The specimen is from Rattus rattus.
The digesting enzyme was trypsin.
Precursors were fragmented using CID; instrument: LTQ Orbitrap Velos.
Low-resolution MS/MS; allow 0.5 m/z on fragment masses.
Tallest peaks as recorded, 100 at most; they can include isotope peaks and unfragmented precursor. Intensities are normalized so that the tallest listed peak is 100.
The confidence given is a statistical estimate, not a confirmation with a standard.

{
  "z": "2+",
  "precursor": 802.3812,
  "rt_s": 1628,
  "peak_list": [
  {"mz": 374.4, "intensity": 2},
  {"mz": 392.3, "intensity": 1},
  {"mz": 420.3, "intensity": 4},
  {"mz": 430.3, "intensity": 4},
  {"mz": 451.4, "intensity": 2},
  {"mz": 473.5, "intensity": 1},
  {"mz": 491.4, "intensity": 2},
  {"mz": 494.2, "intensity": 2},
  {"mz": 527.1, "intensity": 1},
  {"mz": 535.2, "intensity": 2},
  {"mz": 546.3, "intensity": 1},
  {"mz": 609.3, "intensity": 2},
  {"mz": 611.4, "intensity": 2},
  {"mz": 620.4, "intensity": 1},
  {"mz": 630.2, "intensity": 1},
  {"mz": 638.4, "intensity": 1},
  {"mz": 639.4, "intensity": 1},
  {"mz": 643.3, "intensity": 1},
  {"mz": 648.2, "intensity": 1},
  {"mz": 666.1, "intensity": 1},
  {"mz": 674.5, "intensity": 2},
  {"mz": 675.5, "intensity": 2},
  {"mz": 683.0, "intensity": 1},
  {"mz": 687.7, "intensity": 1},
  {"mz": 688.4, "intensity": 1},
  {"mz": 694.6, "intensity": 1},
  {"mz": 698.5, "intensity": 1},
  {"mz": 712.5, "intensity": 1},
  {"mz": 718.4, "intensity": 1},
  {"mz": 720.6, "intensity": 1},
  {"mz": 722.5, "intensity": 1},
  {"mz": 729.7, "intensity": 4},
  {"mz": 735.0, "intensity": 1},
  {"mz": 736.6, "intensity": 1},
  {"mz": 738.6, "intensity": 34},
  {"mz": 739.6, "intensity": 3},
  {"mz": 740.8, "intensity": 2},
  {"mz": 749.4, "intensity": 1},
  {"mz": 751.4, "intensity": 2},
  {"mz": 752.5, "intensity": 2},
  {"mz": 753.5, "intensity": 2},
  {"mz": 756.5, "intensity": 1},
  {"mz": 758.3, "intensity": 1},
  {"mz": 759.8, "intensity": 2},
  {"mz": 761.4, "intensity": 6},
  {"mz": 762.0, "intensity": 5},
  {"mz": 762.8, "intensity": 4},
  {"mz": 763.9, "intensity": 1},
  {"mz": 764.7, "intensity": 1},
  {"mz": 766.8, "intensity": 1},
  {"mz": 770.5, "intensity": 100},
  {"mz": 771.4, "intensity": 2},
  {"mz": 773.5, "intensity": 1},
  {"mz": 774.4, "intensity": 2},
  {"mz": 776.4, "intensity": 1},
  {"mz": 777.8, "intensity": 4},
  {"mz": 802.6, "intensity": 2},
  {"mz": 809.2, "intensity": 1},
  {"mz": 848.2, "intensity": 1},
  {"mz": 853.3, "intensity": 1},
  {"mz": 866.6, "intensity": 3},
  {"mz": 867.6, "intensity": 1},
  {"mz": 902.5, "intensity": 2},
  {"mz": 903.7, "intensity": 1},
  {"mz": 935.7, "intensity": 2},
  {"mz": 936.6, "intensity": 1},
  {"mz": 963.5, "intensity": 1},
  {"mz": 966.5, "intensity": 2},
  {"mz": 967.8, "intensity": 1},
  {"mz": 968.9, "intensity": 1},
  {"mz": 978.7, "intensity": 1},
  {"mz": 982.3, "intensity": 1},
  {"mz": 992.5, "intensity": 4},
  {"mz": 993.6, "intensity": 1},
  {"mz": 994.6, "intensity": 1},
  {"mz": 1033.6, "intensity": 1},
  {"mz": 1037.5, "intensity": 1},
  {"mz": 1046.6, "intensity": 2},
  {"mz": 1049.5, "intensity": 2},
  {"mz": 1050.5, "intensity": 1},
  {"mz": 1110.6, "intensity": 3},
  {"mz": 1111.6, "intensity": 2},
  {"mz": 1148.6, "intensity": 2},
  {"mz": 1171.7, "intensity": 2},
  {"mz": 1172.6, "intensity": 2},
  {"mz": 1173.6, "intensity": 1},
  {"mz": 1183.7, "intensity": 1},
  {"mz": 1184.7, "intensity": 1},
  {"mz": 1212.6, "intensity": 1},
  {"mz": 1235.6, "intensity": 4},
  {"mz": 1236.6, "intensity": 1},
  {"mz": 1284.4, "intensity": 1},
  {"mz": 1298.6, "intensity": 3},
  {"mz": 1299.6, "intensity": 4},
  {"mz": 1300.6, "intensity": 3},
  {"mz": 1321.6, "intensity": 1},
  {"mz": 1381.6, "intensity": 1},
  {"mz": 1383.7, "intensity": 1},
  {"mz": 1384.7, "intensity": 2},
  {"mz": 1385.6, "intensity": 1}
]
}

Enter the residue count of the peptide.
11 amino acid residues.

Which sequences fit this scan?
[iTRAQ8plex]-SVM[Oxidation]IDEDM[Oxidation]TAR
Chance of being right: 99%

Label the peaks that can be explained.
738.6: y6
866.6: b5
1110.6: b7 +ED
739.6: y6 iso1
867.6: b5 iso1
1111.6: b7 iso1

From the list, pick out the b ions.
b5 and b7.

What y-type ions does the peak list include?
y6.

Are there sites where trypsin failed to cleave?
There are none.